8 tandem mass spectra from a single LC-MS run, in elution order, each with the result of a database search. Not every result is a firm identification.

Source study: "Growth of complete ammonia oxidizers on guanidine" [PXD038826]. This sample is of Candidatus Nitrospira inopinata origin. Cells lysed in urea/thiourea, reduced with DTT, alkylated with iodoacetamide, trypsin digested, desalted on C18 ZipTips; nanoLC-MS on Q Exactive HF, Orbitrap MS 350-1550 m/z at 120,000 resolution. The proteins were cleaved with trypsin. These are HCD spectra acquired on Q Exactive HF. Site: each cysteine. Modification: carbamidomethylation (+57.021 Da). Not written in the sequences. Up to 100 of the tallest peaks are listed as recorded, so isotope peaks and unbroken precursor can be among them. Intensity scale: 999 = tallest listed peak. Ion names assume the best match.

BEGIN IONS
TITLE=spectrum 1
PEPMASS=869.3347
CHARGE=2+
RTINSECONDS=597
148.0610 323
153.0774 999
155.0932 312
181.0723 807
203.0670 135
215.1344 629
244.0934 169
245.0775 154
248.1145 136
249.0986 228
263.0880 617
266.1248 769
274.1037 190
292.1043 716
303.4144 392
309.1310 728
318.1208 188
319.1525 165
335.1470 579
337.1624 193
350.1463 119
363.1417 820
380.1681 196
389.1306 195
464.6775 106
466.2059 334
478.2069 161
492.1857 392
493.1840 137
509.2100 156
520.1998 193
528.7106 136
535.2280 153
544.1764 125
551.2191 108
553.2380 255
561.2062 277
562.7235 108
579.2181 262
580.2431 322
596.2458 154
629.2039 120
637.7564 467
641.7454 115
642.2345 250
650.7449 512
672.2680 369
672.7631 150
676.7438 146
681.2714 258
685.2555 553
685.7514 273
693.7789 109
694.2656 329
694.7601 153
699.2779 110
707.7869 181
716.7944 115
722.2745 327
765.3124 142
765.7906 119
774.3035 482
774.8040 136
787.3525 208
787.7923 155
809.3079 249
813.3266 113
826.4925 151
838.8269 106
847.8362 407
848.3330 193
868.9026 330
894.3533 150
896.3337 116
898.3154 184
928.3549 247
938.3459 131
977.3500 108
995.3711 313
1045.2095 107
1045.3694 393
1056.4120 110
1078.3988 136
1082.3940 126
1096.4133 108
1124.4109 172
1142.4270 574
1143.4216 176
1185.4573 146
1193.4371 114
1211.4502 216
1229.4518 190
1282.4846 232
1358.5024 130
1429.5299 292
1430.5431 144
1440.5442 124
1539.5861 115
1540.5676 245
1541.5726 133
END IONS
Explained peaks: 148.0610: y1, 153.0774: a1, 181.0723: b1, 203.0670: internal-DS, 244.0934: internal-DQ, 245.0775: y2-H2O, 263.0880: y2, 274.1037: internal-DSA, 292.1043: b2-NH3, 309.1310: b2, 350.1463: internal-PHD, 363.1417: b3-NH3, 380.1681: b3, 389.1306: internal-DSAD, 464.6775: b8-NH3++, 478.2069: internal-PHDQ, 492.1857: b4-NH3, 509.2100: b4, 528.7106: b9-NH3++, 579.2181: b5-NH3, 596.2458: b5, 650.7449: b11-NH3++, 693.7789: b12-H2O++, 694.2656: b12-NH3++, 722.2745: internal-PHDQED, 813.3266: b7-NH3, 928.3549: b8-NH3, 1045.3694: y9, 1056.4120: b9-NH3, 1124.4109: y10-H2O, 1142.4270: y10, 1143.4216: y10 M+1, 1185.4573: b10-NH3, 1211.4502: y11-H2O, 1229.4518: y11, 1358.5024: y12, 1429.5299: y13, 1430.5431: y13 M+1, 1539.5861: y14-H2O, 1540.5676: y14-NH3, 1541.5726: y14-NH3 M+1
Possible peptides:
1. (+43.01)-HQAESPHDQEDSADE - 90%
Matched intensity: 48%
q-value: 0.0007
Measured neutral mass: 1736.655 Da

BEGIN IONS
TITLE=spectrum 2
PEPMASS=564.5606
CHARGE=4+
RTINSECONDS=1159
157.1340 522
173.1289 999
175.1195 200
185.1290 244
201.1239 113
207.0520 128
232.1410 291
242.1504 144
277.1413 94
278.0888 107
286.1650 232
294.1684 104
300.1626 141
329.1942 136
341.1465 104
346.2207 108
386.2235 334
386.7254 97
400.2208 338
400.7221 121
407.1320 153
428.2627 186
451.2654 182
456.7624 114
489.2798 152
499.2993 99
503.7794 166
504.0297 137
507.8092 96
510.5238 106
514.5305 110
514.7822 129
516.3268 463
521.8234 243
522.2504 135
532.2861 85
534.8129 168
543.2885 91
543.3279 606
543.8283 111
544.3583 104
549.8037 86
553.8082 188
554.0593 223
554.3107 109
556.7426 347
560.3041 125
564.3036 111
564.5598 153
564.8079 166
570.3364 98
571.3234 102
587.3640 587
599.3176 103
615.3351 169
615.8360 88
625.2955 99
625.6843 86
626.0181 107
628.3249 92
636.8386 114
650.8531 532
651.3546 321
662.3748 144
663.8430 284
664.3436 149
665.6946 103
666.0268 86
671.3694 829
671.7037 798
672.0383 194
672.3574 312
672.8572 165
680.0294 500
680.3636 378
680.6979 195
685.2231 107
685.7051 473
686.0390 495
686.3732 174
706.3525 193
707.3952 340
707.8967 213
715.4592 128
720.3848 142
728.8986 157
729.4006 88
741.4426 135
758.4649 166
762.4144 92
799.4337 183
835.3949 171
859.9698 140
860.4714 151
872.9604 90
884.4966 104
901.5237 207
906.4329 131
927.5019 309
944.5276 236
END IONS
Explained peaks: 173.1289: a2, 175.1195: y1, 201.1239: b2, 232.1410: y2, 400.2208: b7++, 400.7221: b7++ M+1, 456.7624: b8++, 514.5305: y17++++, 514.7822: y17++++ M+1, 532.2861: y4, 560.3041: p-NH3++++, 564.5598: p++++, 564.8079: p++++ M+1, 628.3249: y10-NH3++, 636.8386: y10++, 662.3748: b6, 663.8430: y11-NH3++, 664.3436: y11-NH3++ M+1, 672.3574: y11++, 672.8572: y11++ M+1, 685.7051: y17+++, 686.0390: y17+++ M+1, 686.3732: y17+++ M+2, 720.3848: y12-NH3++, 728.8986: y12++, 729.4006: y12++ M+1, 799.4337: b7, 872.9604: y15-NH3++
Possible peptides:
1. TVHRPAHLANLERLDK(+43.01)EGR - 60%
Measured neutral mass: 2254.213 Da

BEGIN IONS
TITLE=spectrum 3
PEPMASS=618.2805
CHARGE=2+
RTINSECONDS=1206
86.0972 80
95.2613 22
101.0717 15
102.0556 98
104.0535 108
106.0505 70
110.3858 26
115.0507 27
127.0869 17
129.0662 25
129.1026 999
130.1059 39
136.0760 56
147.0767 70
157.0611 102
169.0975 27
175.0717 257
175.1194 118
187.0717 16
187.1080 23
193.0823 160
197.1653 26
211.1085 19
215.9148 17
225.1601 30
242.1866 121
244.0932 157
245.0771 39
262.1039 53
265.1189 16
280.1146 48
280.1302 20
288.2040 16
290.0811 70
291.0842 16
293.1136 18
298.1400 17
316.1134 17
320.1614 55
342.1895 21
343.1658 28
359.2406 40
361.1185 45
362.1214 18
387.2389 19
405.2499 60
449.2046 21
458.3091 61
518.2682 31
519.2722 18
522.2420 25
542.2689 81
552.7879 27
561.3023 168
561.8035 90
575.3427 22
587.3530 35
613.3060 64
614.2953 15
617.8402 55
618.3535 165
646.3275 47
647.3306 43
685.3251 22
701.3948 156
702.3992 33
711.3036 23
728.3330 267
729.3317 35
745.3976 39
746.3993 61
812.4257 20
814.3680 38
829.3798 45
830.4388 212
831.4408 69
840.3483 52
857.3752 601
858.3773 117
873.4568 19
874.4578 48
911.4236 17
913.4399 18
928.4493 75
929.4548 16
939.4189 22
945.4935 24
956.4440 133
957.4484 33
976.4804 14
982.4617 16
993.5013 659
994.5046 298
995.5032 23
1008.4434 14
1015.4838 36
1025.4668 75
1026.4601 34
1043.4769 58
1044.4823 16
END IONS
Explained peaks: 102.0556: imm. E, 106.0505: y1, 115.0507: b1, 175.0717: y2-H2O, 193.0823: y2, 262.1039: y3-H2O, 280.1146: y3, 316.1134: internal-EAD, 342.1895: b3, 522.2420: b10++, 542.2689: b5, 613.3060: b6, 711.3036: b7-NH3, 728.3330: b7, 729.3317: b7 M+1, 829.3798: a8, 840.3483: b8-NH3, 857.3752: b8, 858.3773: b8 M+1, 928.4493: a9, 929.4548: a9 M+1, 939.4189: b9-NH3, 956.4440: b9, 957.4484: b9 M+1, 1015.4838: a10, 1025.4668: b10-H2O, 1043.4769: b10, 1044.4823: b10 M+1
Possible peptides:
1. (+43.01)-AARAEADEVSSS - 80%
Measured neutral mass: 1234.546 Da

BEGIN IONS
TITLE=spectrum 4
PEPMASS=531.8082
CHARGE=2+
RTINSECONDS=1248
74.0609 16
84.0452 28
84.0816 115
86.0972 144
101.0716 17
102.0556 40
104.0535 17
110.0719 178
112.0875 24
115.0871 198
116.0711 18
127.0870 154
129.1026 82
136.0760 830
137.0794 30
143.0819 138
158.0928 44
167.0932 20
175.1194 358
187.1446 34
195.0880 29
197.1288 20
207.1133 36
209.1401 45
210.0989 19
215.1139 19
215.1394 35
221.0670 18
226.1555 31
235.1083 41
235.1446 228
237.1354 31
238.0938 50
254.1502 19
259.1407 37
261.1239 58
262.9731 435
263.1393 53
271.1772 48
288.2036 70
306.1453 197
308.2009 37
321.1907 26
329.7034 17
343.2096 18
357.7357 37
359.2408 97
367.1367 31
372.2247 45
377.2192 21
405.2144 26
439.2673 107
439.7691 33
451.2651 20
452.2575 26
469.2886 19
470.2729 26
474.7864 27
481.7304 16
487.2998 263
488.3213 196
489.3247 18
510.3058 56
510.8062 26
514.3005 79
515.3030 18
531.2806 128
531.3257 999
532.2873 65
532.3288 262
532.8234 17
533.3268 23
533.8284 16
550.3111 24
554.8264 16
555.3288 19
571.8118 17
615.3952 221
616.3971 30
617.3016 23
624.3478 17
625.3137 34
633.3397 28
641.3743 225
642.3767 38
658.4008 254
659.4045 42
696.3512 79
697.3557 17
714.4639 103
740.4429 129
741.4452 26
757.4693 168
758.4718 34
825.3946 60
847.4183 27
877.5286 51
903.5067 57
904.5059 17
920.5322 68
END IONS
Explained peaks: 84.0452: imm. Q-NH3, 86.0972: imm. L/I, 101.0716: imm. Q, 112.0875: imm. R-NH3, 115.0871: a2, 136.0760: imm. Y, 137.0794: imm. Y M+1, 143.0819: b2, 158.0928: y1-NH3, 175.1194: y1, 207.1133: internal-AY-CO, 235.1083: internal-AY, 235.1446: internal-YV-CO, 263.1393: internal-YV, 271.1772: y2-NH3, 288.2036: y2, 306.1453: b3, 321.1907: y5-NH3++, 329.7034: y5++, 359.2408: y3, 377.2192: a4, 405.2144: b4, 452.2575: y7-NH3++, 469.2886: y4-H2O, 470.2729: y4-NH3, 487.2998: y4, 641.3743: y5-NH3, 642.3767: y5-NH3 M+1, 658.4008: y5, 659.4045: y5 M+1, 740.4429: y6-NH3, 741.4452: y6-NH3 M+1, 757.4693: y6, 758.4718: y6 M+1, 903.5067: y7-NH3, 904.5059: y7-NH3 M+1, 920.5322: y7
Possible peptides:
1. AAYVK(+43.01)QALR - 90%
Matched intensity: 47%
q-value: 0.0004
Measured neutral mass: 1061.602 Da

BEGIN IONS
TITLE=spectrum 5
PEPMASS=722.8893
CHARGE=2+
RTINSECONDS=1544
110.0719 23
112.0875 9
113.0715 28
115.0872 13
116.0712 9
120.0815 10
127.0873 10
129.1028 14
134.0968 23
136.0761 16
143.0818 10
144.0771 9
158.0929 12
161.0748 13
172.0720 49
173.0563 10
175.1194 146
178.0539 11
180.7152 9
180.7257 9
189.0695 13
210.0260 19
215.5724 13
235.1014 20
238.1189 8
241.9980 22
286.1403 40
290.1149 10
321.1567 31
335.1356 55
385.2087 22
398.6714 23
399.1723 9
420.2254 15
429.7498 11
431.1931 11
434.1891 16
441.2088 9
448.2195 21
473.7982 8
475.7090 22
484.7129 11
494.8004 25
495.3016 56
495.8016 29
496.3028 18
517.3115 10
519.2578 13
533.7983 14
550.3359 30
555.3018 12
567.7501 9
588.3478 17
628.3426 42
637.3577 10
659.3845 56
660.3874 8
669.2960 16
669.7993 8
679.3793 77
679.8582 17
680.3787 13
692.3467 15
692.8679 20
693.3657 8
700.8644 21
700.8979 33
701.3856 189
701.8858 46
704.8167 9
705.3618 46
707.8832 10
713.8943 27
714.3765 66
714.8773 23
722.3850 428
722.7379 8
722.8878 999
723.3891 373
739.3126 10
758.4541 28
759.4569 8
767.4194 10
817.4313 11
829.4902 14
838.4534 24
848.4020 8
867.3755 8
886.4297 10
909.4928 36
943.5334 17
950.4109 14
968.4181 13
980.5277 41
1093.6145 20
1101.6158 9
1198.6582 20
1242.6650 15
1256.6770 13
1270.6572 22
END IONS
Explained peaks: 112.0875: imm. R-NH3, 136.0761: imm. Y, 144.0771: a1, 158.0929: y1-NH3, 172.0720: b1, 175.1194: y1, 286.1403: internal-PTS, 335.1356: b2, 420.2254: a3, 431.1931: b3-NH3, 448.2195: b3, 519.2578: b4, 628.3426: y6, 637.3577: y12++, 714.3765: p-NH3++, 714.8773: p-NH3++ M+1, 722.8878: p++, 723.3891: p++ M+1, 767.4194: y7-NH3, 817.4313: b7, 838.4534: y8-NH3, 909.4928: y9-NH3, 980.5277: y10-NH3, 1093.6145: y11-NH3, 1242.6650: a12, 1256.6770: y12-NH3, 1270.6572: b12
Possible peptides:
1. (+43.01)-QYLAAARPTSPAR - 90%
Matched intensity: 53%
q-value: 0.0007
Measured neutral mass: 1443.764 Da

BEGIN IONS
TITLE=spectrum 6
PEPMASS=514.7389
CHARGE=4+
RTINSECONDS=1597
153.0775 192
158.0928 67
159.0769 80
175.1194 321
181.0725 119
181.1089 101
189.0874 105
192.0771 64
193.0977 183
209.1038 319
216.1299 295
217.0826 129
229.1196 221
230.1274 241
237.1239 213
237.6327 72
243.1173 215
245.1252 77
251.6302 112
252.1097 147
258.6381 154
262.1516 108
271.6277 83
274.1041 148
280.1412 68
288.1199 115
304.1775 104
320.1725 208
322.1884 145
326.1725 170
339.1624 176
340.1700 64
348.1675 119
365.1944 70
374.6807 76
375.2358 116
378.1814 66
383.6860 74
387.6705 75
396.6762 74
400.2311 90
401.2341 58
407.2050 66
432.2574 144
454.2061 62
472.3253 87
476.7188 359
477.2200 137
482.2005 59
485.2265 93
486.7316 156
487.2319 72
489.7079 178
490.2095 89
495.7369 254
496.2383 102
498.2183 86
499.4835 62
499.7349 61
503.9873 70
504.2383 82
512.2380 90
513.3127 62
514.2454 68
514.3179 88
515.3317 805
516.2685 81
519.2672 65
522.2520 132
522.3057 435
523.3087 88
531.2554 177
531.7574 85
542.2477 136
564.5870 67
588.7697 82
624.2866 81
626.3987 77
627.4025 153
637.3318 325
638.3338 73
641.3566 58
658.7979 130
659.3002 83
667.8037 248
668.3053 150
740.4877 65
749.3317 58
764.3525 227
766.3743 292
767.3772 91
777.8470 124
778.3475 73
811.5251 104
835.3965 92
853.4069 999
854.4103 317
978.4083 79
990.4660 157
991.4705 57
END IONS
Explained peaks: 153.0775: a1, 158.0928: y1-NH3, 159.0769: internal-SA, 175.1194: y1, 181.0725: b1, 181.1089: internal-AH-CO, 189.0874: internal-SE-CO, 209.1038: internal-AH, 217.0826: internal-SE, 245.1252: y2-NH3, 251.6302: b4++, 252.1097: b2, 262.1516: y2, 274.1041: internal-SAD, 280.1412: b5++, 322.1884: internal-ALH, 365.1944: b3, 375.2358: y3, 486.7316: y8-H2O++, 487.2319: y8-H2O++ M+1, 495.7369: y8++, 496.2383: y8++ M+1, 498.2183: b9++, 522.2520: y9-H2O++, 522.3057: y4, 523.3087: y4 M+1, 531.2554: y9++, 531.7574: y9++ M+1, 564.5870: y15+++, 588.7697: y10++, 624.2866: y11++, 637.3318: y5, 638.3338: y5 M+1, 658.7979: y12-H2O++, 659.3002: y12-H2O++ M+1, 667.8037: y12++, 668.3053: y12++ M+1, 749.3317: y13++, 766.3743: y6, 767.3772: y6 M+1, 777.8470: y14++, 778.3475: y14++ M+1, 835.3965: y7-H2O, 853.4069: y7, 854.4103: y7 M+1, 990.4660: y8, 991.4705: y8 M+1
Possible peptides:
1. (+43.01)-HALHGYSADAHSEDFLSR - 80%
Measured neutral mass: 2054.926 Da

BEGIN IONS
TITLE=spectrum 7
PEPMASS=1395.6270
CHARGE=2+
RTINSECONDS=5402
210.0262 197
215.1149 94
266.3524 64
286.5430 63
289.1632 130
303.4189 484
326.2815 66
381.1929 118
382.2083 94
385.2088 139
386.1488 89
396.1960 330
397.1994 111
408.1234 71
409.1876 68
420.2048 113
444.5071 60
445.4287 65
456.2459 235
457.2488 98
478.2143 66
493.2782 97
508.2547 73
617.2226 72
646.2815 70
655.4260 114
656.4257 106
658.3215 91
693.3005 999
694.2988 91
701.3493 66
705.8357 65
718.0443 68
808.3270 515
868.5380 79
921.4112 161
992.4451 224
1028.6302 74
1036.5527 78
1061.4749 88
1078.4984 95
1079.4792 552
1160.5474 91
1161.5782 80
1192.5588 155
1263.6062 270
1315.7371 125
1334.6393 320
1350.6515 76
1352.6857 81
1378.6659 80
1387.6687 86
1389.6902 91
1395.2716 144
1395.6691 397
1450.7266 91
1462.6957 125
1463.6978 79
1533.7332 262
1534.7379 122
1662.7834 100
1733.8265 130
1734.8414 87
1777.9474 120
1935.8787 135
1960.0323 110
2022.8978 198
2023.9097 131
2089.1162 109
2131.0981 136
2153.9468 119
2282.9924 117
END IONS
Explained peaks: 215.1149: y2-NH3, 289.1632: y3, 381.1929: a4, 409.1876: b4, 420.2048: y4, 508.2547: b5, 693.3005: y7, 694.2988: y7 M+1, 808.3270: y8, 921.4112: y9, 992.4451: y10, 1061.4749: y11-H2O, 1079.4792: y11, 1192.5588: y12, 1263.6062: y13, 1334.6393: y14, 1462.6957: y15, 1463.6978: y15 M+1, 1533.7332: y16, 1534.7379: y16 M+1, 1662.7834: y17, 1733.8265: y18, 1734.8414: y18 M+1, 1935.8787: y20, 2022.8978: y21, 2023.9097: y21 M+1, 2153.9468: y22, 2282.9924: y23
Possible peptides:
1. GFGFVEMSSDAEAQAAISALN(+0.98)GSEMGGR - 99%
Matched intensity: 52%
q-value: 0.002
Measured neutral mass: 2789.239 Da

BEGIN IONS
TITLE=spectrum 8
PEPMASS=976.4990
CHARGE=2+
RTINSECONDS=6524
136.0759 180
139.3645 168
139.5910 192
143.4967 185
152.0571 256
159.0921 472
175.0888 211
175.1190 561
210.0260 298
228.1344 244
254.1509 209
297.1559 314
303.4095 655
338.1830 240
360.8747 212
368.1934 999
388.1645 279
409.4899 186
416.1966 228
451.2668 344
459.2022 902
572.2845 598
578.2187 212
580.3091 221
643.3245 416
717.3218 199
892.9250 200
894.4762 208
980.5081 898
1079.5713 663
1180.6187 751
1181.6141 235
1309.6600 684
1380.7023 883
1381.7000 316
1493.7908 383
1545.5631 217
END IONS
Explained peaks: 136.0759: imm. Y, 175.1190: y1, 228.1344: b2, 338.1830: y2, 388.1645: b3, 416.1966: internal-ACAL, 451.2668: y3, 459.2022: b4, 572.2845: b5, 580.3091: y4, 643.3245: b6, 980.5081: y8, 1079.5713: y9, 1180.6187: y10, 1181.6141: y10 M+1, 1309.6600: y11, 1380.7023: y12, 1381.7000: y12 M+1, 1493.7908: y13
Possible peptides:
1. (+43.01)-IACALAETVSEALELYR - 85%
Matched intensity: 63%
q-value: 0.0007
Measured neutral mass: 1950.983 Da